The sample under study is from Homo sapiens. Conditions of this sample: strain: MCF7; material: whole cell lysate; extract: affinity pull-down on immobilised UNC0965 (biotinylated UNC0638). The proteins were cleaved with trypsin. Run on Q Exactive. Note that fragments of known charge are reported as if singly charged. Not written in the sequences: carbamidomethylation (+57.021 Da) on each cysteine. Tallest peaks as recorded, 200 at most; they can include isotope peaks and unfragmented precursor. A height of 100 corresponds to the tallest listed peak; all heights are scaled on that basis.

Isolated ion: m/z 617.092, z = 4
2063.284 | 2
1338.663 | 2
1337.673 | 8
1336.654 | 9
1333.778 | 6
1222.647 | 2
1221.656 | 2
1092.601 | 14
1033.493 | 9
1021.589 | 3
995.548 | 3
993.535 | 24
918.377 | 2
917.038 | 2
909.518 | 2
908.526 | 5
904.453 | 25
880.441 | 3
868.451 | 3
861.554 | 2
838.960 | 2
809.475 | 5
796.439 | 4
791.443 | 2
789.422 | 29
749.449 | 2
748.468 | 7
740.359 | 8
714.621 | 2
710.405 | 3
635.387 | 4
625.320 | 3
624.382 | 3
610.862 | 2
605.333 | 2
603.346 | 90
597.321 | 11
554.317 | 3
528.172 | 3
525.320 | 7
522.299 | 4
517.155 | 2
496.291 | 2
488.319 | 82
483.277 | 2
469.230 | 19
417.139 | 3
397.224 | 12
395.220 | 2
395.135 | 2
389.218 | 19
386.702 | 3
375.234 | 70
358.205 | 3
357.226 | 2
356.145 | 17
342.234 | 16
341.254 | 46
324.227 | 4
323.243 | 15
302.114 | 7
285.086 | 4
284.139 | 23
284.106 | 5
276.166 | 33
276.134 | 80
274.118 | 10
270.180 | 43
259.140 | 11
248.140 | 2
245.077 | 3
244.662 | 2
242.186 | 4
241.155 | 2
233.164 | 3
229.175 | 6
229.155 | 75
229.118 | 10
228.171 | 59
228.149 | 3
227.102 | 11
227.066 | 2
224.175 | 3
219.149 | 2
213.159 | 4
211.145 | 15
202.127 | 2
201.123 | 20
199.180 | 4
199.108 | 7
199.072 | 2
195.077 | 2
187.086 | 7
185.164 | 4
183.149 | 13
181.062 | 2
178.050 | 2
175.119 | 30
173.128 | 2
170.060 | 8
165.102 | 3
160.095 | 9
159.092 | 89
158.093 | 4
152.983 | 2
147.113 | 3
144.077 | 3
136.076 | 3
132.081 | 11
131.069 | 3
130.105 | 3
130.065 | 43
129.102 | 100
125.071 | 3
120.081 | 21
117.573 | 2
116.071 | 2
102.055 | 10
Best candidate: VKIPEELKPWLVEDWDLVTR - high, 99%
Molecular formula: C116H181N27O32; Theoretical neutral mass: 2464.3366 Da; Taxon: Homo sapiens; Measured neutral mass: 2464.339 Da; Order not shown by the fragments: V1-K2, P4-L7, K8-L11
Ion assignments: 102.06 imm E, 158.09 y1-NH3, 159.09 imm W, 160.10 imm W isotope, 173.13 VT-CO internal, 175.12 y1, 185.16 LV-CO internal, 199.11 PE-CO internal, 201.12 VT internal, 202.13 VT internal isotope, 211.15 b2-NH3, 213.16 LV internal, 227.07 ED-H2O internal, 227.10 PE internal, 228.17 b2, 229.12 VE internal, 229.18 b2 isotope, 242.19 KI internal, 244.66 y4 2+, 245.08 ED internal, 259.14 y2-NH3, 274.12 DW-CO internal, 276.17 y2, 284.14 PW internal, 302.11 DW internal, 323.24 b3-H2O, 324.23 b3-NH3, 341.25 b3, 356.15 PEE internal, 357.23 y3-H2O, 358.21 y3-NH3, 375.23 y3, 386.70 y6-NH3 2+, 395.22 y6 2+, 397.22 PWL internal, 417.14 DWD internal, 469.23 IPEE internal, 488.32 y4, 496.29 PWLV internal, 525.32 LKPW internal, 597.32 PEELK internal, 603.35 y5, 740.36 PWLVED internal, 789.42 y6, 809.48 b7, 838.96 b14 2+, 904.45 y7, 1033.49 y8, 1333.78 b11